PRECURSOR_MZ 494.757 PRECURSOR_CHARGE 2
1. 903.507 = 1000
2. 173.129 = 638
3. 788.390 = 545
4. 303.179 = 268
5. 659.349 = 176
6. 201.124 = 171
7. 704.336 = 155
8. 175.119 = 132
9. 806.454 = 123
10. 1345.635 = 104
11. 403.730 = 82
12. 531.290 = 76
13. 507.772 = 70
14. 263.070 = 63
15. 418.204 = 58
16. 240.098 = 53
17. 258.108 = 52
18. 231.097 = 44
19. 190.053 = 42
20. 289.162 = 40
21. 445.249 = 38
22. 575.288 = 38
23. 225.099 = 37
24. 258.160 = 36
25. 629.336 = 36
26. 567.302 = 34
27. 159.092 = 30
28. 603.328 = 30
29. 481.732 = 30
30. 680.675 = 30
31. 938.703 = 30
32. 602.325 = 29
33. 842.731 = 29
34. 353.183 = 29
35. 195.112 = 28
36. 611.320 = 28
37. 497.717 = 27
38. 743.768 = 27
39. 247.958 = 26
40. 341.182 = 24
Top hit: TVEQLDQR, probability 0.99
Bonds covered: 6 of 7
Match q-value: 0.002
From protein: Probable ATP-dependent RNA helicase DDX49 (Ddx49, Q4FZF3)
Species: Mus musculus
Marked peaks:
173.129 a2
175.119 y1
201.124 b2
240.098 int EQ-H2O
258.108 int EQ
303.179 y2
418.204 y3
531.290 y4
659.349 y5
788.390 y6

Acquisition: The material is from Mus musculus. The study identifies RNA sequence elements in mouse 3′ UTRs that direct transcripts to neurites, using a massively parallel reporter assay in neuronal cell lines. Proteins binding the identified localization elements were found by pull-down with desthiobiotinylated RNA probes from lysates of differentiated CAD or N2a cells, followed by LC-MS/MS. Conditions of this sample: material: RNA pull-down eluate from differentiated neuronal cell lysate; extract: desthiobiotinylated RNA affinity purification. Enzymatic digestion was performed using trypsin. Analysis was carried out on Q Exactive HF. Processing: isotope clusters collapsed and converted to charge 1; other peaks left as measured.